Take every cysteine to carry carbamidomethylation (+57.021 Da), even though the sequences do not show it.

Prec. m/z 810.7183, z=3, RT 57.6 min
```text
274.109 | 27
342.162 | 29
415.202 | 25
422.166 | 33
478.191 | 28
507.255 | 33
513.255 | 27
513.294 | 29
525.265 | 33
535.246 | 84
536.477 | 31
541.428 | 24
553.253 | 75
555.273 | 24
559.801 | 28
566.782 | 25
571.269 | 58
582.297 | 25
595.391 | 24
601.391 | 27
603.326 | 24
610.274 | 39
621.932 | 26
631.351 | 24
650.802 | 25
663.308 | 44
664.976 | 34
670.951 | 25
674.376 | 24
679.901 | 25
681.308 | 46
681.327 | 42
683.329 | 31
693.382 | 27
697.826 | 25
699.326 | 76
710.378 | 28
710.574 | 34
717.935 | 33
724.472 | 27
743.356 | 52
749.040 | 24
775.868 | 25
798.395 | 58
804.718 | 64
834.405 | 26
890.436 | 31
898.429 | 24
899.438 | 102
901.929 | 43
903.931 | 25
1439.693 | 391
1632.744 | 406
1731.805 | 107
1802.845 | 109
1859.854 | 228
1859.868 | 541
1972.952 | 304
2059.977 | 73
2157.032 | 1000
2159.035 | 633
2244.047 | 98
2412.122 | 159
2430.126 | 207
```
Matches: {"EGSPSLGAVGQEM(ox)LSHM(ox)AQELAR": "strong, 90%"}
Elemental formula: C99H164N30O37S2
Calculated mass: 2429.1315 Da
Protein: Transducin-like enhancer protein 6 (TLE6, A0AAA9ST08)
Residues: 248-270
Observed mass: 2429.133 Da
Labelled peaks: 553.253 is b6-H2O, 571.269 is b6, 610.274 is b7-H2O, 650.802 is y11-H2O^2+, 699.326 is b8, 798.395 is b9, 804.718 is p-H2O^3+, 834.405 is y7, 901.929 is y16^2+, 1632.744 is y14, 1731.805 is y15, 1802.845 is y16, 1859.868 is y17, 1972.952 is y18, 2059.977 is y19, 2157.032 is y20, 2244.047 is y21, 2430.126 is p

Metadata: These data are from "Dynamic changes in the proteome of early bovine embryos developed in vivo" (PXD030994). The sample was prepared from Bos taurus. Digestion protease: trypsin. The measurements were made on timsTOF Pro.